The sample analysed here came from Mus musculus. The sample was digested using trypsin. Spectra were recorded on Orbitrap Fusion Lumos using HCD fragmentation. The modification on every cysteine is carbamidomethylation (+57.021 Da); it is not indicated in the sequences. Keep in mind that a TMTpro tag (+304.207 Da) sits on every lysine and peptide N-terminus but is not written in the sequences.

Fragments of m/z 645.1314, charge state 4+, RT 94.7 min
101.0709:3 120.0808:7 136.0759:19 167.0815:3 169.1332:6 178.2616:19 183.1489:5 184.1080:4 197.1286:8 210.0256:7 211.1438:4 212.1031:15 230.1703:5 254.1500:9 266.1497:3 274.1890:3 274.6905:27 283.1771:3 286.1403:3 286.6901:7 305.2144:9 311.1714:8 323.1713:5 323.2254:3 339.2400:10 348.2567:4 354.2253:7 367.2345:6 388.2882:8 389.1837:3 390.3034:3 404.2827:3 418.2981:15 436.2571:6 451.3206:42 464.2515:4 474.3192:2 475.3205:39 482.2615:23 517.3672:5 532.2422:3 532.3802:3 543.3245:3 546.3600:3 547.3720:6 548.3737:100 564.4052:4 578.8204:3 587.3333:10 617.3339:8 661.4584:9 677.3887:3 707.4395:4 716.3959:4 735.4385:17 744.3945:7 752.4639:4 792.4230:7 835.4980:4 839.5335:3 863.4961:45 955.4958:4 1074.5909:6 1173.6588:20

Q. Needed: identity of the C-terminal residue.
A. K (lysine).

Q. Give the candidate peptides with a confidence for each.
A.
#1 IGPYQPNVPVGIDYVIPK | almost certain

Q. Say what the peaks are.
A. 451.3206 [y1]; 548.3737 [y2]; 274.6905 [y2^2+]; 661.4584 [y3]; 752.4639 [y11^2+]; 418.2981 [b1]; 475.3205 [b2]; 735.4385 [b4]; 863.4961 [b5]; 1074.5909 [b7]; 1173.6588 [b8]; 390.3034 [a1]; 707.4395 [a4]; 835.4980 [a5]; 169.1332 [VP-28 internal]; 183.1489 [IP-28 internal]; 184.1080 [PN-28 internal]; 197.1286 [VP internal]; 211.1438 [IP internal]; 212.1031 [PN internal]; 254.1500 [PVG internal]; 286.1403 [GID internal]; 311.1714 [PNV internal]; 367.2345 [PVGI internal]; 389.1837 [PYQ internal]; 482.2615 [PVGID internal]; 101.0709 [Imm-Q]; 136.0759 [Imm-Y]; 305.2144 [tag ion]

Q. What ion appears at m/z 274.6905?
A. Identity of m/z 274.6905: y2^2+ - the last 2 residues (PK), charge 2+.

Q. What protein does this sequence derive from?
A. Matrin-3 (Matr3, Q8K310), residues 780 to 797.